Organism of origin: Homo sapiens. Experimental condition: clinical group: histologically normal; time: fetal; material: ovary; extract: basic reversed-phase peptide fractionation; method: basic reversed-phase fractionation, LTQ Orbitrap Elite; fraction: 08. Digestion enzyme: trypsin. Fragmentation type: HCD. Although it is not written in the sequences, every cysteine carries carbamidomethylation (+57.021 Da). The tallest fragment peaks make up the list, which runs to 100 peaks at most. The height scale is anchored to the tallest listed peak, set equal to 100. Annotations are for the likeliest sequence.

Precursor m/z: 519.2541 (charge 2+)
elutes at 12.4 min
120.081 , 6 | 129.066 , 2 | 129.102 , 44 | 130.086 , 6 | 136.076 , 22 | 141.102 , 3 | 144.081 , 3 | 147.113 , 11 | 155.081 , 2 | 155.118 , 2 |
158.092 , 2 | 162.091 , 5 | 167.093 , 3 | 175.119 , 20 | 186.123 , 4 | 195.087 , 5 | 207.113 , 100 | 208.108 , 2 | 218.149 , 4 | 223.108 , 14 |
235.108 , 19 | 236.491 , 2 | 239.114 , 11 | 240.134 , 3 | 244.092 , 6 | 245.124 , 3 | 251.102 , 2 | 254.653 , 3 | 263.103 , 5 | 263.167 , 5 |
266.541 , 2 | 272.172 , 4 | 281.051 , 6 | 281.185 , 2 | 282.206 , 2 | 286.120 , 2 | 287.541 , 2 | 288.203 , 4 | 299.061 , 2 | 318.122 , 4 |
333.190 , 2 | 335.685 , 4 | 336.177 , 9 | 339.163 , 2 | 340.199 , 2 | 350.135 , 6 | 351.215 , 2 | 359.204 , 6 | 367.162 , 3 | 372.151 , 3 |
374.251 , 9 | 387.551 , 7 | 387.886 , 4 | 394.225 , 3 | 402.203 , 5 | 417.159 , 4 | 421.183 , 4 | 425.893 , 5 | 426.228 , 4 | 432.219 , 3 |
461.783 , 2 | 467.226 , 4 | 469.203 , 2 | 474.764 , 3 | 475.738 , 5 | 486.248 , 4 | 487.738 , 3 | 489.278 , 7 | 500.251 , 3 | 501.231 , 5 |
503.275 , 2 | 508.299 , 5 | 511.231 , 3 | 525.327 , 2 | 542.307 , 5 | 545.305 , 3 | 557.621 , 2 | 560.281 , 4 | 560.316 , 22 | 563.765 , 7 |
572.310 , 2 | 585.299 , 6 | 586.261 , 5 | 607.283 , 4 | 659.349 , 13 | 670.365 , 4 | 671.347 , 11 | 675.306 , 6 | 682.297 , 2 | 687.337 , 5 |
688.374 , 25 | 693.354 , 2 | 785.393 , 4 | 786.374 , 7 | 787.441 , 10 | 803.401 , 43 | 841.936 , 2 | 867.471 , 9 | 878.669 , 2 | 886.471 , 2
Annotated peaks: {"147.11": "y1", "218.15": "y2", "374.25": "y3", "489.28": "y4", "560.32": "y5", "688.37": "y6", "803.40": "y7", "402.20": "y7++", "475.74": "y8++", "235.11": "b2", "350.14": "b3", "129.10": "y1-H2O", "130.09": "y1-NH3", "542.31": "y5-H2O", "670.37": "y6-H2O", "671.35": "y6-NH3", "335.69": "y6-H2O++", "336.18": "y6-NH3++", "785.39": "y7-H2O", "786.37": "y7-NH3", "467.23": "y8-NH3++", "207.11": "a2", "244.09": "internal-DQ", "263.10": "internal-FD", "120.08": "imm(F)"}
Peptide call: SFDQADRAK
Assignment confidence: 99%
Modified residues: none; Precursor mass error: -0.1 ppm; Explained intensity: 53%; Protein: E3 ubiquitin-protein ligase HUWE1 (HUWE1, Q7Z6Z7); Location: 4287-4295; Species: Homo sapiens; Measured neutral mass: 1036.494 Da; Residues whose order the peaks leave open: none